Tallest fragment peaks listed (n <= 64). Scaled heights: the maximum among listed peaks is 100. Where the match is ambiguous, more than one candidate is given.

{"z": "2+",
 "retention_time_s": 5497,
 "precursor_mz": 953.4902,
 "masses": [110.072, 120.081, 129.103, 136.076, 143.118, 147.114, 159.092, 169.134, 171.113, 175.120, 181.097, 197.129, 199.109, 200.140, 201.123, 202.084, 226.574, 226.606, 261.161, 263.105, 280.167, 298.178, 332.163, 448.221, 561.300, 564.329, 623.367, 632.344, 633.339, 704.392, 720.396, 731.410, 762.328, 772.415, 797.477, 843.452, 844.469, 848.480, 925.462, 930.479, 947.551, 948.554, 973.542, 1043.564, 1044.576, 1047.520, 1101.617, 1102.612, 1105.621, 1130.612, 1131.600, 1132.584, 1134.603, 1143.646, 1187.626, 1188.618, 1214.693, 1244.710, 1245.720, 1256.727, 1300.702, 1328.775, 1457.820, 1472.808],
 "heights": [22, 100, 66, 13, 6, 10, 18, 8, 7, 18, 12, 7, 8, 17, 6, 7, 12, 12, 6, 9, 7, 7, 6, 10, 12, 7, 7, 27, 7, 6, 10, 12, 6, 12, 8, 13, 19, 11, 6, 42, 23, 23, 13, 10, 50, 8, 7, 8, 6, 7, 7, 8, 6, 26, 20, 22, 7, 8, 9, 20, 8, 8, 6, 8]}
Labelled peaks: 147.114 y1; 448.221 y4; 561.300 y5; 632.344 y6; 731.410 y7; 973.542 y9; 1044.576 y10; 1143.646 y11; 1256.727 y12; 1472.808 y14; 263.105 b2; 129.103 y1-H2O; 120.081 immonium F
Call: FDGNSELVAELVALN(-nh3)GFK
Estimated probability: 70%

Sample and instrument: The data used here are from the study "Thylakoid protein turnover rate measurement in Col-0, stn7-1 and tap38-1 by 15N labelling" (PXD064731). Organism(s): Arabidopsis thaliana. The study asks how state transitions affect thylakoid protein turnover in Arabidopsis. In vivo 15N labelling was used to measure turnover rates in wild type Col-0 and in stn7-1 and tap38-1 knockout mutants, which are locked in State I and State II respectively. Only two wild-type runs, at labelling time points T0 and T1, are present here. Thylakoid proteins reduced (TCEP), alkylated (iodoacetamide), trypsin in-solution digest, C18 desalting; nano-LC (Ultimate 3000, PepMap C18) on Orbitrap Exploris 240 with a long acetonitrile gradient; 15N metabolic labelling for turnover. Experimental condition: strain: Col-0; genotype: wild type; treatment: 15N metabolic labelling. The enzyme used for digestion was trypsin. The instrument in this experiment was Orbitrap Exploris 240; ions were fragmented by HCD.